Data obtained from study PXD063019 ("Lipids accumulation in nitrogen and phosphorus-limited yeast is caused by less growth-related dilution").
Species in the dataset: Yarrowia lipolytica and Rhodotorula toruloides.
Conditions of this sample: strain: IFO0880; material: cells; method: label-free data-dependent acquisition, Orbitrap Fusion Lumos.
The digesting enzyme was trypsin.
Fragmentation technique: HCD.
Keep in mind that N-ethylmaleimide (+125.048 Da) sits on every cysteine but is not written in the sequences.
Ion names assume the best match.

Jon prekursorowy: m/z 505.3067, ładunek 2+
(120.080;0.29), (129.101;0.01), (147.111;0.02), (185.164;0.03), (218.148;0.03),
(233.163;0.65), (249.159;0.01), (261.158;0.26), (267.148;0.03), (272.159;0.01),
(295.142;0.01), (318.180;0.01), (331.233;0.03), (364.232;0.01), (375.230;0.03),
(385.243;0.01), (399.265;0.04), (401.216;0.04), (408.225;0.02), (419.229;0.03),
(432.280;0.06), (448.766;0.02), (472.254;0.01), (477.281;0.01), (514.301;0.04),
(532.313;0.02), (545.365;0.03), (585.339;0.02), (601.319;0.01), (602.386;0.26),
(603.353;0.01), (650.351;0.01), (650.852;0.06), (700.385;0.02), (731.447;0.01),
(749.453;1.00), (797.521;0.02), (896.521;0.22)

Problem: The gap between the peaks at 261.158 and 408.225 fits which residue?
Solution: They sit 147.067 apart, and that matches phenylalanine (F) (residue mass 147.068).

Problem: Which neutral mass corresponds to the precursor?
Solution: 1008.599 Da; that is (m/z − 1.00728) times 2.

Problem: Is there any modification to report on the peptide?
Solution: Modifications to report: none.

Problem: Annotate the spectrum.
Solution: y1 at 147.11; y2 at 218.15; y3 at 331.23; y4 at 432.28; y5 at 545.37; y6 at 602.39; y7 at 749.45; y7^2 at 375.23; y8 at 896.52; y8^2 at 448.77; b2 at 261.16; b3 at 408.23; y1-18 at 129.10; y7-18 at 731.45; a2 at 233.16; FF-28 internal at 267.15; GIT internal at 272.16; FF internal at 295.14; FGI internal at 318.18; GITI internal at 385.24; FGIT internal at 419.23; F immonium at 120.08

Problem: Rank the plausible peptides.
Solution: LFFGITIAK [99%]